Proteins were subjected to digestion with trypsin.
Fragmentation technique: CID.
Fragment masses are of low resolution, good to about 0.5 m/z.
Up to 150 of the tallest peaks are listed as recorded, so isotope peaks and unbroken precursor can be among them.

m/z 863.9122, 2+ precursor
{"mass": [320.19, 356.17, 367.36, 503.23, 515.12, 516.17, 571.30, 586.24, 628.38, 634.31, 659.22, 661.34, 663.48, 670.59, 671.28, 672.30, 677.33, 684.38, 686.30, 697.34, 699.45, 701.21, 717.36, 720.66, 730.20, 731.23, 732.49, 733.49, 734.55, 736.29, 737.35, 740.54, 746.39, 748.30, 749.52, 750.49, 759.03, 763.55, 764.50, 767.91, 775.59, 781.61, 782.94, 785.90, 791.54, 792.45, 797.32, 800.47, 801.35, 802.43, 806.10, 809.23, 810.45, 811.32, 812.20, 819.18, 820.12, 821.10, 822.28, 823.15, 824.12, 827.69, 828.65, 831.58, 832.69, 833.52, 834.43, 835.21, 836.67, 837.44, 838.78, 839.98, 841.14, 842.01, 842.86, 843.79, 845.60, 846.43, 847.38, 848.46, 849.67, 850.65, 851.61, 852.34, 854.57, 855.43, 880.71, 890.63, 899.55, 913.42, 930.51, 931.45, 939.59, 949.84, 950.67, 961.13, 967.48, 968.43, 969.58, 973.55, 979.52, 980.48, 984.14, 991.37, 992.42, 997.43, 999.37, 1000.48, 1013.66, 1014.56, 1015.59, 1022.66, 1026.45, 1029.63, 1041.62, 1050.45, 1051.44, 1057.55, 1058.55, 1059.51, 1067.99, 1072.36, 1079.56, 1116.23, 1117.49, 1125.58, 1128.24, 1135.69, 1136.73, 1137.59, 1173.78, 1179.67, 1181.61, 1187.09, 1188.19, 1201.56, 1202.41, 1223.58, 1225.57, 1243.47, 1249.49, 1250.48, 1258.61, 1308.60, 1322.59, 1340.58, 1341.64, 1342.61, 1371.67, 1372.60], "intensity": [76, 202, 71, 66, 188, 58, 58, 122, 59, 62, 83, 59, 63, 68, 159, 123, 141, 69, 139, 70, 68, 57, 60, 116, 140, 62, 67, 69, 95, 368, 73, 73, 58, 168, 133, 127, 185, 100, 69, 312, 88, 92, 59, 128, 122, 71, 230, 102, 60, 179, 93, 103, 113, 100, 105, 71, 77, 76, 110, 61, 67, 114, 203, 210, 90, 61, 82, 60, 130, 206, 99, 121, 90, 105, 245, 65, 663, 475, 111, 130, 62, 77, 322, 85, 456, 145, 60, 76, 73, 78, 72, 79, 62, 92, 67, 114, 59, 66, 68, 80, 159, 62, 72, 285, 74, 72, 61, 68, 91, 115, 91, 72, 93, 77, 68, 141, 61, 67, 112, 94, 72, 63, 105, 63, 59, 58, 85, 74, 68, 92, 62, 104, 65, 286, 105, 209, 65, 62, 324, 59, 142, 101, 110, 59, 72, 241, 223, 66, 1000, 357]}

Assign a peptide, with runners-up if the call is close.
SLSMEEADKPLGIYSS
How sure: 0.99

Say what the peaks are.
b13 (1371.67); precursor-H2O^2+ (854.57); y7 (736.29); b13 13C (1372.60); b14^2+ (767.91); b9 (991.37); b11 (1201.56); y3 (356.17); b7 (748.30); y9 (979.52); b6 (677.33); y10 (1050.45); b7-H2O (730.20); b12 (1258.61); y11 (1179.67); b6-H2O (659.22); b9 13C (992.42); y7 13C (737.35); b11 13C (1202.41); b7-H2O 13C (731.23); y9 13C (980.48); y10 13C (1051.44); y12 (1308.60)

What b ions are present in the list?
b6, b7, b9, b11, b12, b13 and b14.

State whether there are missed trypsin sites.
None present.

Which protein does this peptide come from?
Ndr family protein (A0A8W8J417), residues 317 to 332; number of other genes with the same peptide: 1.

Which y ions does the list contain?
y3, y7, y9, y10, y11 and y12.